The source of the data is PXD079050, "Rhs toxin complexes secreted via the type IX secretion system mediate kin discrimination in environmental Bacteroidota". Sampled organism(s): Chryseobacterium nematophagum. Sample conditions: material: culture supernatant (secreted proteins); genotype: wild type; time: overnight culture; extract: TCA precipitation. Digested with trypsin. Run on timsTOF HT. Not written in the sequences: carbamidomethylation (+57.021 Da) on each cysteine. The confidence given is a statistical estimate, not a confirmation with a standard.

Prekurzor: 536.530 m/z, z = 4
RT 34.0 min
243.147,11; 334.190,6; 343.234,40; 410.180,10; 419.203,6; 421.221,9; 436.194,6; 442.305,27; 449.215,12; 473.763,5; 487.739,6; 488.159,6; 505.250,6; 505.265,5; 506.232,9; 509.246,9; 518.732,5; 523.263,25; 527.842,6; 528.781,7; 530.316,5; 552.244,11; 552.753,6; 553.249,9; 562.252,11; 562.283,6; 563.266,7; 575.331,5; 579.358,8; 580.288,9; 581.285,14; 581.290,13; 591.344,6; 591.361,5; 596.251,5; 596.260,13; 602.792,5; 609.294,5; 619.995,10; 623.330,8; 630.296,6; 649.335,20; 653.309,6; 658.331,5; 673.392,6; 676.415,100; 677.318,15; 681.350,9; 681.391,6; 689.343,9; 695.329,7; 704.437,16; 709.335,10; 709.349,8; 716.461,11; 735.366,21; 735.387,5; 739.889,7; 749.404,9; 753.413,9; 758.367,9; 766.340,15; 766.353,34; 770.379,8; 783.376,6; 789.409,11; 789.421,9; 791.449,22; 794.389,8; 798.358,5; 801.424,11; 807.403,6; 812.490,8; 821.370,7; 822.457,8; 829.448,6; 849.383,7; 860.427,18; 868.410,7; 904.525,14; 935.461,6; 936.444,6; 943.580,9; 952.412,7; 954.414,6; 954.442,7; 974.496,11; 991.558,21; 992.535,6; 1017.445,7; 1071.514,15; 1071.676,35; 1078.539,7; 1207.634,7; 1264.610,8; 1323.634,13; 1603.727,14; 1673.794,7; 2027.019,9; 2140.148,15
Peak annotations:
  676.415 y6
  343.234 y3
  442.305 y4
  791.449 y7
  991.558 y9
  677.318 b6-H2O
  581.285 b5
  904.525 y8
  449.215 DPHV internal
  619.995 y18+++
  410.180 ASHN internal
  2027.019 y19-NH3
  579.358 y5
  695.329 b6
  1207.634 y11
  563.266 b5-H2O
  334.190 PHV internal
Top hit: VWASHNLGADTSLDPHVPVK, 0.99
Modified residues: none | Backbone bonds with an ion: 11 of 19 | Observed mass: 2142.091 Da | Order not shown by the fragments: V1-W2, A3-H5, L7-A9, D10-T11, P18-K20